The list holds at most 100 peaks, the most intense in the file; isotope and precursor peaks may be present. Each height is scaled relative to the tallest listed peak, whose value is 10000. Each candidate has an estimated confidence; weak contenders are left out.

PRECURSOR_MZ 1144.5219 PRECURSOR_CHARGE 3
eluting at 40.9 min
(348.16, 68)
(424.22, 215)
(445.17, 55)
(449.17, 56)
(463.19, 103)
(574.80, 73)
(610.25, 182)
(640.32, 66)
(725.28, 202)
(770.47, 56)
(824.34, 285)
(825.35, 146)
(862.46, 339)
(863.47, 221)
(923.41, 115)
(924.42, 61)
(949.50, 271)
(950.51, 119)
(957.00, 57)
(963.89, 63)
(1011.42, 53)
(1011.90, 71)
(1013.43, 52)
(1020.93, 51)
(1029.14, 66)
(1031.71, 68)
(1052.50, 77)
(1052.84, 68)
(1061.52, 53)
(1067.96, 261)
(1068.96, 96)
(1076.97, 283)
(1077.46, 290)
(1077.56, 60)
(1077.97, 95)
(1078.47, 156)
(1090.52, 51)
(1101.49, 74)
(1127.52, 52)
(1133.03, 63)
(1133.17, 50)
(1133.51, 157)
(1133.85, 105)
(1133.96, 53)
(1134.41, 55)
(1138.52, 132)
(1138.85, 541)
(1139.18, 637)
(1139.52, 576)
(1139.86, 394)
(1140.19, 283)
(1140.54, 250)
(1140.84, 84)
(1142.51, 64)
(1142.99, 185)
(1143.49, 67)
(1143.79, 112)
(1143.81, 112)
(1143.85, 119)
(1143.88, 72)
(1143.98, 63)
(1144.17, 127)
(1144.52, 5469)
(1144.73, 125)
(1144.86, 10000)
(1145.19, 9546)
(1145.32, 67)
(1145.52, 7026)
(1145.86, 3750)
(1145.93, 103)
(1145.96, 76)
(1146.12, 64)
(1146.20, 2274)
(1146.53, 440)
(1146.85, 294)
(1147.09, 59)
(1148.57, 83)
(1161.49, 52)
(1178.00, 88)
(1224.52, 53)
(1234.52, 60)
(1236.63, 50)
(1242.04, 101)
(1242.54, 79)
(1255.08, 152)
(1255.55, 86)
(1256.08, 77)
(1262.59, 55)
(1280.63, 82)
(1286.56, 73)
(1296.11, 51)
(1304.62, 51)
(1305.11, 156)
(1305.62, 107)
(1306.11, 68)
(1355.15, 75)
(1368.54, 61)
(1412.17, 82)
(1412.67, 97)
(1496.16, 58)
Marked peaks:
1144.86  prec³⁺ iso1
1145.19  prec³⁺ iso2
1145.52  prec³⁺ iso3
1144.52  prec³⁺
1139.18  prec-NH3³⁺ iso1
1139.52  prec-NH3³⁺ iso2
1138.85  prec-NH3³⁺
1139.86  prec-NH3³⁺ iso3
862.46  y7
1077.46  b19²⁺ iso1
824.34  b7
1076.97  b19²⁺
949.50  y8
1067.96  b19-H2O²⁺
863.47  y7 iso1
424.22  y3
725.28  b6
610.25  b5
1078.47  b19²⁺ iso3
1255.08  y22²⁺
825.35  b7 iso1
1138.52  prec-H2O³⁺
950.51  y8 iso1
923.41  b8
463.19  b4
1242.04  b22²⁺
1077.97  b19²⁺ iso2
1178.00  b21²⁺
1242.54  b22²⁺ iso1
574.80  y10²⁺
1011.90  b18-NH3²⁺
348.16  b3
640.32  y11²⁺
1142.51  b20²⁺
924.42  b8 iso1
1368.54  b12
1077.56  y9
1496.16  b27-NH3²⁺
449.17  ADFD internal
445.17  b4-H2O
1262.59  y11-NH3
1011.42  b18-H2O²⁺
1133.96  b20-NH3²⁺
1296.11  y23-NH3²⁺
1304.62  y23²⁺
Putative peptide: EFADFDVVDDTNAKDENNIMAQSPIDIYNK [90%]
Chemical formula: C148H223N37O55S; Theoretical neutral mass: 3430.5511 Da; Explained intensity: 78%; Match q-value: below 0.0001; Stretches of unproven order: E1-A3, D9-N12, A13-I19, P24-I27, Y28-K30

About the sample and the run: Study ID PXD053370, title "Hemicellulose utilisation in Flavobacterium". Sample from Flavobacterium sp. F52. Sample details: strain: DSM2064 (UW101); material: whole cells; medium: minimal A medium with xyloglucan. Proteolysis was carried out with trypsin. The experiment used Orbitrap Fusion as its mass spectrometer.